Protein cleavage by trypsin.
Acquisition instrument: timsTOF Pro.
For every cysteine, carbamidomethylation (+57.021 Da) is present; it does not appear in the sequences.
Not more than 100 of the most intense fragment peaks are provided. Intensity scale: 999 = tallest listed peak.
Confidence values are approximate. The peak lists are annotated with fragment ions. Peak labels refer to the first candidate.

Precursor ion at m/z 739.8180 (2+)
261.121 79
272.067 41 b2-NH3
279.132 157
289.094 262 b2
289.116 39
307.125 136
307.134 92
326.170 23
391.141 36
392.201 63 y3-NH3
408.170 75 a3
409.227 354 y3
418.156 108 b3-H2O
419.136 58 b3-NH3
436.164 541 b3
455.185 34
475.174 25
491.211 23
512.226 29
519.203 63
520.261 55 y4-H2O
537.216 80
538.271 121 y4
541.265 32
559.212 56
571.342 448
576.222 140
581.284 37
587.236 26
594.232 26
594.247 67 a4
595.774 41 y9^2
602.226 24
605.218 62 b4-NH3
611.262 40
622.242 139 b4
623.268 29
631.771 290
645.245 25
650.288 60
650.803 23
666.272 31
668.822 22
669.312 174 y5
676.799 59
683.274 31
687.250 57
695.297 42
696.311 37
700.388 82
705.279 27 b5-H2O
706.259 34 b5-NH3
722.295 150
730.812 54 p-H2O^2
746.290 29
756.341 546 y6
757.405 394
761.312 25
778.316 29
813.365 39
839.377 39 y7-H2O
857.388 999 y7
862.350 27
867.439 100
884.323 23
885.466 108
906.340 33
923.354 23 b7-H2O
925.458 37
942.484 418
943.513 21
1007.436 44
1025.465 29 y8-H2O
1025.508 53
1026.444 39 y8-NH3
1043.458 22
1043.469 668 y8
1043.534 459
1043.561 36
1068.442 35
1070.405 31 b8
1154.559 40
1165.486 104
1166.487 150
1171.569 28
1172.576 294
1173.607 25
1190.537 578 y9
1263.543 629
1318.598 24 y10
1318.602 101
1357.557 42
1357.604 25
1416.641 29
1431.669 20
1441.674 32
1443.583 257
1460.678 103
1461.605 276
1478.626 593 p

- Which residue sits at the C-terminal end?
  It is arginine (R).

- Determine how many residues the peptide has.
  Number of residues: 11.

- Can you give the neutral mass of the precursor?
  The neutral mass is 1477.621 Da, from (m/z − 1.00728) × 2.

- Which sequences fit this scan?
  CQFWTSMEPHR (0.99)
Another precursor seems to contribute: DVPPENEDFMQR/2 at m/z 738.82, with y4 581.284, y5 696.311, y8 1068.442, y9 1165.486